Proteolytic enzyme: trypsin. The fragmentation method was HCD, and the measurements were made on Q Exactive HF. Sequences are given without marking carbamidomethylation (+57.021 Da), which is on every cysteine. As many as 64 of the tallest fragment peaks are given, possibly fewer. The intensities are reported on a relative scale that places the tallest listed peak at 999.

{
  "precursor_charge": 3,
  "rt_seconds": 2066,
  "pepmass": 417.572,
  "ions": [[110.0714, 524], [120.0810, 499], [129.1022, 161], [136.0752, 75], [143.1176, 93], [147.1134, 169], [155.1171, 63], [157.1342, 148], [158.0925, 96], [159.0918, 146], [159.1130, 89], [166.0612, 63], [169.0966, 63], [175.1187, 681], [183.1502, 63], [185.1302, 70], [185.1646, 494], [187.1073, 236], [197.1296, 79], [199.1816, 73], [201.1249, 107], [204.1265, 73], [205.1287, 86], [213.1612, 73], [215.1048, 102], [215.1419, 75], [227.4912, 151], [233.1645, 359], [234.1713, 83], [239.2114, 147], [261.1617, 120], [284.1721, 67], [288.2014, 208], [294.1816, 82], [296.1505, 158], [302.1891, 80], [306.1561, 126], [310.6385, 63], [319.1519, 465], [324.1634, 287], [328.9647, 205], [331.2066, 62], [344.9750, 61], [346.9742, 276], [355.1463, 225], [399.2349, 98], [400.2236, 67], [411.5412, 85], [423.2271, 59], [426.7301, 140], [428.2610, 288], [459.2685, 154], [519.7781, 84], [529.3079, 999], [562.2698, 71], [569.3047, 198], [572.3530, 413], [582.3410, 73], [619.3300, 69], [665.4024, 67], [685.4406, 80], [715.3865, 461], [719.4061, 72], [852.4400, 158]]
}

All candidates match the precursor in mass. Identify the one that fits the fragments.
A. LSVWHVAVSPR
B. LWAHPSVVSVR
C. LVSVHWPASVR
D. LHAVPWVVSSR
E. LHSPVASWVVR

It is C, LVSVHWPASVR. A count of matched b and y ions gives 4 for A, 2 for B, 8 for C, 2 for D and 2 for E.

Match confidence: confident, 99%
Peak labels:
175.1187 → y1
529.3079 → y5
715.3865 → y6
852.4400 → y7
426.7301 → y7²⁺
519.7781 → y9²⁺
569.3047 → y10²⁺
213.1612 → b2
158.0925 → y1-NH3
185.1646 → a2
306.1561 → int SVH-H2O
324.1634 → int SVH
110.0714 → H immonium
159.0918 → W immonium